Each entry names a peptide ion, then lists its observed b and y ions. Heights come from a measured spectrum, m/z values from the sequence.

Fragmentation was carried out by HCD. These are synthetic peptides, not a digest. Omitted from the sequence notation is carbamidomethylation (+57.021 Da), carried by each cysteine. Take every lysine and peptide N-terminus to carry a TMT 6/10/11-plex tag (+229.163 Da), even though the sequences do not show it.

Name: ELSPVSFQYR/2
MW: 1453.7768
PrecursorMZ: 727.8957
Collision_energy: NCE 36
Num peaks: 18
175.119 53 y1
338.182 8 y2
359.213 100 b1
466.241 6 y3
472.297 52 b2
559.329 86 b3
613.309 8 y4
656.382 6 b4
700.341 15 y5
755.450 44 b5
799.410 3 y6
842.482 48 b6
896.462 73 y7
983.495 62 y8
989.551 16 b7
1096.579 70 y9
1117.609 28 b8
1280.672 15 b9

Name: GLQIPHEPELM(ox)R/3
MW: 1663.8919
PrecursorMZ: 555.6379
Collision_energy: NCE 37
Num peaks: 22
175.119 7 y1
287.192 3 b1
331.171 2 y5++
400.276 18 b2
435.238 3 y3
438.269 18 b6++
464.221 4 y7++
502.790 11 b7++
512.748 3 y8++
528.334 100 b3
551.316 2 b8++
564.281 1 y4
615.838 5 b9++
641.418 81 b4
661.334 24 y5
672.380 1 b10++
738.471 2 b5
790.376 7 y6
875.530 2 b6
927.435 3 y7
1004.573 2 b7
1024.488 3 y8

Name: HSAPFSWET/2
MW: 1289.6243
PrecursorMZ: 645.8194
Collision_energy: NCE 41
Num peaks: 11
120.066 7 y1
249.108 1 y2
311.679 5 b4++
367.229 27 b1
385.213 1 b5++
454.261 44 b2
525.298 100 b3
622.351 6 b4
769.419 15 b5
856.451 13 b6
1042.531 2 b7

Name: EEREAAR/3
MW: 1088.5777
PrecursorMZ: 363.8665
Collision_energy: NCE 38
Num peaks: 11
175.119 100 y1
246.156 33 y2
301.672 40 y5++
317.193 71 y3
322.682 18 b3++
359.213 71 b1
366.193 80 y6++
387.203 33 b4++
422.722 41 b5++
446.236 74 y4
488.255 35 b2

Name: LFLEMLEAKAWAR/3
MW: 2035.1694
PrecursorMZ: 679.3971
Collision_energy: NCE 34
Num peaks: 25
175.119 90 y1
246.156 15 y2
343.254 83 b1
430.769 8 y5++
432.235 14 y3
466.287 100 y6++
490.323 25 b2
503.272 10 y4
530.809 10 y7++
587.351 11 y8++
603.407 17 b3
652.871 39 y9++
717.392 10 y10++
732.449 34 b4
767.459 13 b9++
773.934 11 y11++
802.978 18 b10++
847.469 22 y12++
860.530 3 y5
863.490 15 b5
896.018 7 b11++
931.536 20 b12++
976.574 4 b6
1060.610 3 y7
1105.616 5 b7

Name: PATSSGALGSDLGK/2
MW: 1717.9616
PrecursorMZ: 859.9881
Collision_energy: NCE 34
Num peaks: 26
327.223 3 b1
376.276 40 y1
398.260 49 b2
433.297 43 y2
499.308 48 b3
546.381 100 y3
586.340 25 b4
661.408 13 y4
673.372 17 b5
730.393 16 b6
748.440 11 y5
801.430 37 b7
805.462 39 y6
914.514 23 b8
918.546 18 y7
971.536 9 b9
989.583 6 y8
1046.604 14 y9
1058.568 4 b10
1133.636 12 y10
1173.595 38 b11
1220.668 15 y11
1286.679 5 b12
1321.716 9 y12
1343.700 5 b13
1392.753 4 y13

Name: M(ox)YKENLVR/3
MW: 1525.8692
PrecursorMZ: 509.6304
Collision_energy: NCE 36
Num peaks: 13
175.119 100 y1
274.187 4 y2
377.206 3 b1
387.271 3 y3
449.267 9 b3++
494.311 9 y6++
501.314 16 y4
513.788 7 b4++
570.810 26 b5++
575.843 28 y7++
627.352 20 b6++
630.357 4 y5
676.886 7 b7++

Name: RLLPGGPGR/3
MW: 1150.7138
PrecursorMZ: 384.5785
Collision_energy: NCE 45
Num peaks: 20
165.100 3 y3++
175.119 42 y1
193.639 100 b1++
232.140 7 y2
250.181 8 b2++
270.648 3 y6++
306.723 10 b3++
329.193 10 y3
355.250 5 b4++
383.760 14 b5++
386.215 16 y4
386.271 19 b1
412.271 5 b6++
443.236 57 y5
499.355 5 b2
540.289 39 y6
612.439 3 b3
653.373 3 y7
766.457 3 y8
823.535 2 b6

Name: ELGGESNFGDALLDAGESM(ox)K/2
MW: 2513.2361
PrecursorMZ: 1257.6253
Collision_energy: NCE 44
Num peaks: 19
359.213 100 b1
376.276 34 y1
472.297 35 b2
523.311 1 y2
529.318 28 b3
586.340 24 b4
610.343 2 y3
715.382 35 b5
802.414 16 b6
867.444 1 y6
900.438 2 y15++
916.457 29 b7
1063.526 7 b8
1120.547 5 b9
1235.574 33 b10
1306.611 9 b11
1419.695 3 b12
1532.779 1 b13
1647.806 2 b14

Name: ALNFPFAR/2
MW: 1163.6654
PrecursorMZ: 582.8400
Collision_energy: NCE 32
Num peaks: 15
175.119 49 y1
246.156 4 y2
301.207 24 b1
376.198 2 y6++
393.224 1 y3
414.291 15 b2
490.277 16 y4
528.334 52 b3
637.346 14 y5
675.403 100 b4
751.389 21 y6
772.456 3 b5
864.473 36 y7
919.524 33 b6
990.561 25 b7

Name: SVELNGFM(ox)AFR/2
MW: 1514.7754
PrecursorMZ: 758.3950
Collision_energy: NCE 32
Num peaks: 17
175.119 100 y1
317.202 79 b1
322.187 7 y2
393.224 19 y3
416.271 47 b2
545.313 93 b3
658.397 49 b4
772.440 39 b5
829.462 51 b6
858.393 13 y7
971.477 16 y8
976.530 39 b7
1100.519 11 y9
1123.566 12 b8
1194.603 10 b9
1199.588 11 y10
1341.671 9 b10

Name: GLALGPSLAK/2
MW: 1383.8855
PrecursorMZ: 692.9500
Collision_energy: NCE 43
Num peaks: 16
287.192 50 b1
376.276 43 y1
400.276 76 b2
447.313 33 y2
471.313 100 b3
560.397 12 y3
584.397 42 b4
641.418 28 b5
647.429 8 y4
744.482 25 y5
801.503 39 y6
825.503 12 b7
914.587 12 y7
938.587 6 b8
985.624 6 y8
1009.624 4 b9